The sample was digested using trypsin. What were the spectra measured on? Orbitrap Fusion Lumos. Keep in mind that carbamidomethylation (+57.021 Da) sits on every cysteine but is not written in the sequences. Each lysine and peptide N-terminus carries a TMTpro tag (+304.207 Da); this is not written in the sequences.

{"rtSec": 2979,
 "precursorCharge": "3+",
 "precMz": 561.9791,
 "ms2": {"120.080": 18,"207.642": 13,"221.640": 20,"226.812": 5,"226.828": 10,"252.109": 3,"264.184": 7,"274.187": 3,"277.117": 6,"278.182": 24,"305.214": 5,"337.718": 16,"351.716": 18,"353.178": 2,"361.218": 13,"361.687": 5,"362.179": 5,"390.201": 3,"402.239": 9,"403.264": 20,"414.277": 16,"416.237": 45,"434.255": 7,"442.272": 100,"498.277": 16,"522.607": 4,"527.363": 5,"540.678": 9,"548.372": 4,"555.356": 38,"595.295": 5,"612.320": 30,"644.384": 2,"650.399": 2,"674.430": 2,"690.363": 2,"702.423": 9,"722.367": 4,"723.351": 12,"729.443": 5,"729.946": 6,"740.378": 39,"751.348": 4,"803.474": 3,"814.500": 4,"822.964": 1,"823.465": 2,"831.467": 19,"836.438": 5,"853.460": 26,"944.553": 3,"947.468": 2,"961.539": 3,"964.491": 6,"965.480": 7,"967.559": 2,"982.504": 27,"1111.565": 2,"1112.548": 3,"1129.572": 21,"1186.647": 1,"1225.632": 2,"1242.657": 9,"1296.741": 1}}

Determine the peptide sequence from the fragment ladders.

Precursor at m/z 561.9791 and 3+, hence neutral mass 1682.915 Da.

y ladder, starting at 19.018 for water plus a proton, read from the C-terminus:
y2 274.187: +255.169 = a gap that could be R + V
y3 361.218: +87.031 = S
y4 498.277: +137.059 = H
y5 612.320: +114.043 = N
y6 740.378: +128.058 = Q
y7 853.460: +113.082 = L/I
y8 982.504: +129.044 = E
y9 1129.572: +147.068 = F
y10 1242.657: +113.085 = L/I
MH+ exceeds the last y ion by 441.27, corresponding to H with the terminal +304.21

Reading the b ions from the N-terminus, with a proton (1.007) as the start:
b1 442.272: +441.265 = H with the terminal +304.21
b2 555.356: +113.084 = L/I
b3 702.423: +147.067 = F
b4 831.467: +129.044 = E
b5 944.553: +113.086 = L/I
b7 1186.647: +242.094 = a gap that could be N + Q

Combined: HLFELQNHS{255.169}. These steps give only the mass of each gap. Mass does not tell L from I, so L stands for either.

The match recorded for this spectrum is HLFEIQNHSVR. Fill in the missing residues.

VR accounts for the 255.169 gap (calc. 255.170).
Total: 1682.918 Da calculated, 1682.915 Da from the precursor.

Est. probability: 99%
Marked peaks: 274.187 is y2, 361.218 is y3, 498.277 is y4, 612.320 is y5, 740.378 is y6, 853.460 is y7, 982.504 is y8, 1129.572 is y9, 1242.657 is y10, 442.272 is b1, 221.640 is b1^2, 555.356 is b2, 278.182 is b2^2, 702.423 is b3, 351.716 is b3^2, 831.467 is b4, 416.237 is b4^2, 944.553 is b5, 1186.647 is b7, 595.295 is y5-17, 722.367 is y6-18, 723.351 is y6-17, 361.687 is y6-18^2, 362.179 is y6-17^2, 836.438 is y7-17, 964.491 is y8-18, 965.480 is y8-17, 1111.565 is y9-18, 1112.548 is y9-17, 1225.632 is y10-17, 414.277 is a1, 527.363 is a2, 674.430 is a3, 803.474 is a4, 252.109 is internal NH, 277.117 is internal FE, 390.201 is internal LFE, 120.080 is imm(F), 305.214 is cleaved tag